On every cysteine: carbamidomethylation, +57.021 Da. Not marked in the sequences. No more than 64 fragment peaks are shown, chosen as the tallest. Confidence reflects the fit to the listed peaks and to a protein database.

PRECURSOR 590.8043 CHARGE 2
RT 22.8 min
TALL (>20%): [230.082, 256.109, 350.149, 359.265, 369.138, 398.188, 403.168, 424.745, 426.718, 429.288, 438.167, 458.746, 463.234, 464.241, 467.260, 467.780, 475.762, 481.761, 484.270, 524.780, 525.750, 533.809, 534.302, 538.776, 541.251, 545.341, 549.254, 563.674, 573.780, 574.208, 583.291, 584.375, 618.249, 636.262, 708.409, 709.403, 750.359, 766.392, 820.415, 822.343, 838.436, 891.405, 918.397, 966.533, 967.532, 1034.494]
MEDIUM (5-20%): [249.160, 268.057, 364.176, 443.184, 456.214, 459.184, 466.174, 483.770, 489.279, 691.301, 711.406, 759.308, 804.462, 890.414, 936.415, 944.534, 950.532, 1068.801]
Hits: {"DDNKYWLVK": "99%"}
Mods: none; Monoisotopic mass: 1179.5924 Da; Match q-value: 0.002; Measured neutral mass: 1179.594 Da; Peptide ends: one end was not made by the enzyme
Fragment ions:
359.27,y3
463.23,int(YWL)
467.26,y7-NH3^2
524.78,y8-NH3^2
545.34,y4
618.25,b5-H2O
636.26,b5
708.41,y5
822.34,b6
918.40,b7-NH3
1034.49,b8

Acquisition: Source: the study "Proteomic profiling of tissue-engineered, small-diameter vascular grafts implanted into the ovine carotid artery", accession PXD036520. Derived from Ovis aries. The proteins underwent trypsin digestion. Acquired on timsTOF Pro.